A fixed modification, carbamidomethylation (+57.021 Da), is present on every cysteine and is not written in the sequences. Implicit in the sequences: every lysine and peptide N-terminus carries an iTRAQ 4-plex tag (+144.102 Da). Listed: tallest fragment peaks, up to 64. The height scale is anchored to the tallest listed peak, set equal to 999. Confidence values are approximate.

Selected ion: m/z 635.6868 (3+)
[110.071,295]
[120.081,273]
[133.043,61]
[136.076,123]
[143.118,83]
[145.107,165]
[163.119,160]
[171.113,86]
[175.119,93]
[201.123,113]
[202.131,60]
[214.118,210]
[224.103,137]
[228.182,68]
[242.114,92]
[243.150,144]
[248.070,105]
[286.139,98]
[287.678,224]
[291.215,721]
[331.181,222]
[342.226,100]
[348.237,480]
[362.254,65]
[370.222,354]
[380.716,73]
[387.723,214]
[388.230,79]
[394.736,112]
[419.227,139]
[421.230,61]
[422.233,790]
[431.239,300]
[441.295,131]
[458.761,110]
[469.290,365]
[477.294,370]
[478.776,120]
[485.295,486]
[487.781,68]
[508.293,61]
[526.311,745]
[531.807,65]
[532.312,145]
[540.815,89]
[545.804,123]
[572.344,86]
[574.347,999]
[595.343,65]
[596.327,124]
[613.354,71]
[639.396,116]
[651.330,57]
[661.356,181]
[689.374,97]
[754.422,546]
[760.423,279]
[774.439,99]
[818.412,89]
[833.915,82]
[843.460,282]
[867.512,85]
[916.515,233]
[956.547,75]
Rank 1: HHLELSLLEDPWK
Match probability: 99%
Other contenders: none in contention
Mods: only the fixed ones
Elemental formula: C83[13C]6H137N21[15N]2O23
Calculated monoisotopic mass: 1904.0400 Da
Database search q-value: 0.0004
Source protein: GTPase Era, mitochondrial (ERAL1, O75616)
Taxon: Homo sapiens
Neutral mass: 1904.039 Da
Peak identities: imm(H) (110.071), internal-LS (201.123), y3++ (287.678), y1+ (291.215), b4++ (331.181), b5++ (387.723), b2+ (419.227), b6-H2O++ (422.233), b6++ (431.239), y2+ (477.294), b7-H2O++ (478.776), b7++ (487.781), b3+ (532.312), y3+ (574.347), b4+ (661.356), y4+ (689.374), b5+ (774.439), y5+ (818.412), b6-H2O+ (843.460), b7-H2O+ (956.547)

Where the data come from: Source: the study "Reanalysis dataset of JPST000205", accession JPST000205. Sample from Homo sapiens. Sample conditions: strain: HCT116; material: cells; health: colorectal cancer; itraq mix: metastatic clone (116, 117) vs non-metastatic parent clone (114, 115). enzyme=trypsin. Spectrometer: LTQ Orbitrap Velos.